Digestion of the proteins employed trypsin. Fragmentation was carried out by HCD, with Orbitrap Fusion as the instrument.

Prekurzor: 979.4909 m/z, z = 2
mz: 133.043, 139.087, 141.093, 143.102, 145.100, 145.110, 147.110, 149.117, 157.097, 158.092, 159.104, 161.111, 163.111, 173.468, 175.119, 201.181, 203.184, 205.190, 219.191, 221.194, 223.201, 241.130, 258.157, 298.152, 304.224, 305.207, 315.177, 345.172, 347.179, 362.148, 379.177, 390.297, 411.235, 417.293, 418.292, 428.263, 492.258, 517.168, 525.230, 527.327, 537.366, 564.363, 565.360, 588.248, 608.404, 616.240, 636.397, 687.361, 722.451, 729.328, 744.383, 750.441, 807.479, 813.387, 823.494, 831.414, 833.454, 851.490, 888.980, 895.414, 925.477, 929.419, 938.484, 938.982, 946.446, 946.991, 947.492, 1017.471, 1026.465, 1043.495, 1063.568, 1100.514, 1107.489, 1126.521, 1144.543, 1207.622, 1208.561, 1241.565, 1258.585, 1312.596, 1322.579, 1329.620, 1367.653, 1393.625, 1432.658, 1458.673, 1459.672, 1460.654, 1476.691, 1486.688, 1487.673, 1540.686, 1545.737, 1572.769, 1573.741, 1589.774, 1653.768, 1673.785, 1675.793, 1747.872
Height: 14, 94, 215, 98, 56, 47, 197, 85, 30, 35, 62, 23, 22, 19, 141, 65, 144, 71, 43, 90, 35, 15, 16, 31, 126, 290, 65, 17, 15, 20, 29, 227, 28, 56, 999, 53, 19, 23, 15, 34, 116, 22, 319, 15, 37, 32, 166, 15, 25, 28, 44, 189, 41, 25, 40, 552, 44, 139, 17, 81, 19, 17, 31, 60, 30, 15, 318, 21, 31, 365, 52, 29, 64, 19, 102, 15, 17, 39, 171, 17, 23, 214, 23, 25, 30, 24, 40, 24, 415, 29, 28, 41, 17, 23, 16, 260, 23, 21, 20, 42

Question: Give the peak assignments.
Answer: 175.119: y1 +R, 379.177: y3 +GM[Oxidation], 492.258: y4 +L, 895.414: y8, 1107.489: y10 +PD, 1322.579: y12 +NT, 1393.625: y13 +A, 1540.686: y14 +F, 418.292: b1 +[iTRAQ8plex]-I, 565.360: b2 +F, 636.397: b3 +A, 750.441: b4 +N, 851.490: b5 +T, 1063.568: b7 +PD, 1207.622: b9 +SG, 1367.653: b10 +C[Carbamidomethyl], 158.092: y1-NH3, 258.157: y2-CH4SO, 315.177: y3-CH4SO, 362.148: y3-NH3, 428.263: y4-CH4SO, 527.327: y5-CH4SO, 687.361: y6-CH4SO, 744.383: y7-CH4SO, 831.414: y8-CH4SO, 1043.495: y10-CH4SO, 1144.543: y11-CH4SO, 1258.585: y12-CH4SO, 1329.620: y13-CH4SO, 1476.691: y14-CH4SO, 390.297: a1, 537.366: a2, 608.404: a3, 722.451: a4, 823.494: a5, 947.492: prec-CH4SO++, 517.168: PDSGC[Carbamidomethyl] internal, 616.240: PDSGC[Carbamidomethyl]V internal, 133.043: imm C(cam)

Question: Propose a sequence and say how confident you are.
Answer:
1. [iTRAQ8plex]-IFANTPDSGC[Carbamidomethyl]VLGM[Oxidation]R (firm)

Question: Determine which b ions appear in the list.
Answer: b1, b2, b3, b4, b5, b7, b9 and b10.

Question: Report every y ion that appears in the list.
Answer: y1, y3, y4, y8, y10, y12, y13 and y14.

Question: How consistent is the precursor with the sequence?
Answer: Calculated m/z 979.4925 implies an error of -1.6 ppm.

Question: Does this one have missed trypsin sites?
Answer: None present.